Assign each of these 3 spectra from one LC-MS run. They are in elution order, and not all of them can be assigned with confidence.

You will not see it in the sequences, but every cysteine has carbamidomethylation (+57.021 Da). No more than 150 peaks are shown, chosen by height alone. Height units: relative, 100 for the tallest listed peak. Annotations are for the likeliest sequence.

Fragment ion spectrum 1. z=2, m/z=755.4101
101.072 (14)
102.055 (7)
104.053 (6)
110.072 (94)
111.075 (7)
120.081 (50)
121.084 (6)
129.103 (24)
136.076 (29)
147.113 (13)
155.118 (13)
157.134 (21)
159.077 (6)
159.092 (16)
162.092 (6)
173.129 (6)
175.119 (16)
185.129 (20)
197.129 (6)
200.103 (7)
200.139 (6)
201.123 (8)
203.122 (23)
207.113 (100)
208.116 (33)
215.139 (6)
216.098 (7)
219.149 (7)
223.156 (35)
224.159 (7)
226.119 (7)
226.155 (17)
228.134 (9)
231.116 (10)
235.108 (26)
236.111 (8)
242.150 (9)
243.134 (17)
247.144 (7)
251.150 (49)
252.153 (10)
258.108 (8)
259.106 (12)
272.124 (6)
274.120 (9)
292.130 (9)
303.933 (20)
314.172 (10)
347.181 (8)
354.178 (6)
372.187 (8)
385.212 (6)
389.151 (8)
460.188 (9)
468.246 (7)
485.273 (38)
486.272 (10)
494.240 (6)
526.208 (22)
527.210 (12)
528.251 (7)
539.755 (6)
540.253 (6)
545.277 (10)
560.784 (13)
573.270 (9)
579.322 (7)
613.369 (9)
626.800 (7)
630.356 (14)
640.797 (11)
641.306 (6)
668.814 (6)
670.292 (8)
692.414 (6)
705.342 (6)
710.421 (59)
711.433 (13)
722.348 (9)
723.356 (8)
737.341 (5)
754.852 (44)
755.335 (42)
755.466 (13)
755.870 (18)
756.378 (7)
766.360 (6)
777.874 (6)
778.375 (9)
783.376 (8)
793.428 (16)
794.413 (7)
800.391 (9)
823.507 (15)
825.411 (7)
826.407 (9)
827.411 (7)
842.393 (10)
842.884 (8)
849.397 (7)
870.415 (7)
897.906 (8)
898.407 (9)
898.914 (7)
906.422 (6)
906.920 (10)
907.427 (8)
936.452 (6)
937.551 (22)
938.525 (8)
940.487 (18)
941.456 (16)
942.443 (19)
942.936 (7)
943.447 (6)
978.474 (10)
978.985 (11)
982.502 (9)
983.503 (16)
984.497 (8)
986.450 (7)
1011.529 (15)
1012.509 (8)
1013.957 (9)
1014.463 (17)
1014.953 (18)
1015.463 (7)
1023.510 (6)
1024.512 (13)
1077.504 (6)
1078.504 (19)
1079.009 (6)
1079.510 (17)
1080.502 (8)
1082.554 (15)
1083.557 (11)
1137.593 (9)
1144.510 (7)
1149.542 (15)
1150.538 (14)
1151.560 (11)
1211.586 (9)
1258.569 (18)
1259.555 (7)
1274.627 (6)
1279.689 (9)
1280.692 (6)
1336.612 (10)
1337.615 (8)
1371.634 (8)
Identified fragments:
mz,ion
101.072,Imm-Q
104.053,Imm-M
203.122,a2
231.116,b2
242.150,y2-H2O
243.134,y2-NH3
460.188,b4
468.246,y4-NH3
485.273,y4
486.272,y4 isotope
545.277,a5
573.270,b5
613.369,y5
670.292,b6-NH3
710.421,y6
783.376,b7-NH3
800.391,b7
823.507,y7
937.551,y8
1279.689,y11
1280.692,y11 isotope
Candidates:
1. VMDNLNLPKPQQI	99%
PTMs: none
Calculated monoisotopic mass: 1508.8021 Da
Share of listed intensity explained: 15%
Protein match: Persulfide dioxygenase ETHE1, mitochondrial (Ethe1, Q9DCM0)
Protein positions: 225-237

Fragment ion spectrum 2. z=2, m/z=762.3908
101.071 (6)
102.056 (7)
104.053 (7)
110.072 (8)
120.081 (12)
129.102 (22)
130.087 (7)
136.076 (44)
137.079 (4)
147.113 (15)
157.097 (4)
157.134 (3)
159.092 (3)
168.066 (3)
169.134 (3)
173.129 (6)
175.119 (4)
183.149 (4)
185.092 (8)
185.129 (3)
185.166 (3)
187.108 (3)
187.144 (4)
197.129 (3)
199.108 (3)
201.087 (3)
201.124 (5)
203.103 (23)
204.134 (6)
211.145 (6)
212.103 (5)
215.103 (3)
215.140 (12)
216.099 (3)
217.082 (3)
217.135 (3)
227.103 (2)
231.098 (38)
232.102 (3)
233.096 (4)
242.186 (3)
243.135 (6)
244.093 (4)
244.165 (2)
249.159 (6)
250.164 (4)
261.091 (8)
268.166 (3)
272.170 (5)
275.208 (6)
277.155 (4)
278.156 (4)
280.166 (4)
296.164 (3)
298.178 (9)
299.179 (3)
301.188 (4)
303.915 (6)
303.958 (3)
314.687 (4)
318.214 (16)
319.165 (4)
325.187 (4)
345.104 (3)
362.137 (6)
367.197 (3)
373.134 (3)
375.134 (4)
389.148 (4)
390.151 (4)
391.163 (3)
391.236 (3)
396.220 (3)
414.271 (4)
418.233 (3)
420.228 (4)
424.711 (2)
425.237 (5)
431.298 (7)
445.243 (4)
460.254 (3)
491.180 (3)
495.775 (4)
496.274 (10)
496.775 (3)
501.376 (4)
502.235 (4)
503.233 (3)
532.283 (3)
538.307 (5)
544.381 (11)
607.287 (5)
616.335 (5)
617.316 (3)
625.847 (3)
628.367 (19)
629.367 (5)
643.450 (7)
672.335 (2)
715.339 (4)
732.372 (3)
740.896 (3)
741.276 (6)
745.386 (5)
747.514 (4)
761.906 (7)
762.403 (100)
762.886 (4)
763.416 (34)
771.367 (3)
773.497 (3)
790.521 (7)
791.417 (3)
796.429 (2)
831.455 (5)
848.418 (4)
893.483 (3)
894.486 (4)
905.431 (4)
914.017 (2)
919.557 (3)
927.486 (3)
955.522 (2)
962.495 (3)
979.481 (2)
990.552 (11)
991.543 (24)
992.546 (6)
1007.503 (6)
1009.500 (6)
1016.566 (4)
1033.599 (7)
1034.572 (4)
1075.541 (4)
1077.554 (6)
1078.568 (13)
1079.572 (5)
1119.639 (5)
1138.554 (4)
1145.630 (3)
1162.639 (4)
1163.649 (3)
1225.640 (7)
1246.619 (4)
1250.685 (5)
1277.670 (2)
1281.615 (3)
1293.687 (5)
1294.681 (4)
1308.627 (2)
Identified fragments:
mz,ion
102.056,Imm-E
104.053,Imm-M
120.081,Imm-F
129.102,y1-H2O
130.087,y1-NH3
147.113,y1
203.103,a2
231.098,b2
232.102,b2 isotope
301.188,y2-NH3
318.214,y2
362.137,b3
373.134,ENE internal
375.134,MEN internal
391.163,NEF internal
414.271,y3-NH3
431.298,y3
491.180,b4
544.381,y4
643.450,y5
773.497,y6-NH3
790.521,y6
919.557,y7
1016.566,y8-NH3
1033.599,y8
1145.630,y9-NH3
1162.639,y9
1163.649,y9 isotope
1293.687,y10
1294.681,y10 isotope
Candidates:
1. TEMENEFVLIK(+43.01)K	90%
PTMs: carbamylation on K11
Calculated monoisotopic mass: 1522.7701 Da
Share of listed intensity explained: 26%
Protein match: Keratin, type II cytoskeletal 8 (Krt8, P11679)
Protein positions: 193-204

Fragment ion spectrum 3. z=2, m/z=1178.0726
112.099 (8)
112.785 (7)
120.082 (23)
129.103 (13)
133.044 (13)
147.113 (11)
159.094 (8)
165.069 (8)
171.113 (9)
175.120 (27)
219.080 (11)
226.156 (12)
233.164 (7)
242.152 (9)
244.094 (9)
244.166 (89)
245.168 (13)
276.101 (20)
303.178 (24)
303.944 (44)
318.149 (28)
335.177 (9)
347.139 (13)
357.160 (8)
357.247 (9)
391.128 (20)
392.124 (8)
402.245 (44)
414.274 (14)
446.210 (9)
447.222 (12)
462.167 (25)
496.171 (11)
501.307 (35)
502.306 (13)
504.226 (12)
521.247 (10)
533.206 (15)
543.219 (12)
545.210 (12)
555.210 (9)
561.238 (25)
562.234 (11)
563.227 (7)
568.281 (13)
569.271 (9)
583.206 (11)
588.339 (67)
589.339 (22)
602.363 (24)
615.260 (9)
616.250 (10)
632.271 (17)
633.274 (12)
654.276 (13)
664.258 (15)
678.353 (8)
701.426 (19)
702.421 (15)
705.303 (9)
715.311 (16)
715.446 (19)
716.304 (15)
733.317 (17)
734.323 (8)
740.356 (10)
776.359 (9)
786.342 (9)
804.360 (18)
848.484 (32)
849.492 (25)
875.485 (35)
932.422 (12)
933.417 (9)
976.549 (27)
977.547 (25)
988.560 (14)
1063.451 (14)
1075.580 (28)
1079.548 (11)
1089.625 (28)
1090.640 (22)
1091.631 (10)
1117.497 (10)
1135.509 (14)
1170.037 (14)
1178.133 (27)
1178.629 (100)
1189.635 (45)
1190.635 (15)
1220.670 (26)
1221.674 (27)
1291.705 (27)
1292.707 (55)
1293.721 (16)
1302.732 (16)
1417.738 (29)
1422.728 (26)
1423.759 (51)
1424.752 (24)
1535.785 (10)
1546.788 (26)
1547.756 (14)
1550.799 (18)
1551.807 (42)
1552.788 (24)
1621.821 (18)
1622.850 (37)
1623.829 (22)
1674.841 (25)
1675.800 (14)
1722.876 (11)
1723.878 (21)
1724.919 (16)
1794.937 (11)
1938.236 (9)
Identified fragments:
mz,ion
120.082,Imm-F
129.103,y1-H2O
147.113,y1
171.113,b2
226.156,y2-H2O
244.166,y2
245.168,y2 isotope
318.149,b3
347.139,AM(+15.99)Q internal
357.247,y3
391.128,M(+15.99)QD internal
414.274,y4
446.210,b4
462.167,AM(+15.99)QD internal
501.307,y5
502.306,LQFI internal
543.219,b5-H2O
561.238,b5
588.339,y6
589.339,y6 isotope
632.271,b6
633.274,b6 isotope
701.426,y7
715.311,b7-H2O
716.304,b7-NH3
733.317,b7
734.323,b7 isotope
740.356,b8-CH4SO
776.359,a8
786.342,b8-H2O
804.360,b8
848.484,y8
849.492,y8 isotope
976.549,y9
977.547,y9 isotope
1089.625,y10
1220.670,y11
1221.674,y11 isotope
1291.705,y12
1422.728,y13
1551.807,y14
1622.850,y15
1723.878,y16
1794.937,y17
Candidates:
1. VAM(+15.99)QDATAQ(+0.98)MAMLQFISSGLPK	55%
2. VAM(+15.99)QDATAQMAMLQFISSGLPK selected as M+1	35%
The 1 Da shift has two readings: isotope or deamidation.
Protein match: Aconitate hydratase, mitochondrial (Aco2, Q99KI0)
Protein positions: 96-117

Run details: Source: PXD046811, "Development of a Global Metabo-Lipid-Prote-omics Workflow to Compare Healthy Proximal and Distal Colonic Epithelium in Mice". Sample from Mus musculus. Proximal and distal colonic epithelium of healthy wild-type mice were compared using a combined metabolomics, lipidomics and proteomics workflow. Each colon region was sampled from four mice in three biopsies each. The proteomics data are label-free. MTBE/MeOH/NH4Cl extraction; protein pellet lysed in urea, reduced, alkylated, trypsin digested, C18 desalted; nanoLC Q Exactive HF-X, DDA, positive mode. Sample conditions: genotype: wild type; health: healthy. The protein sample was treated with trypsin for digestion. Measured on Q Exactive HF-X (HCD).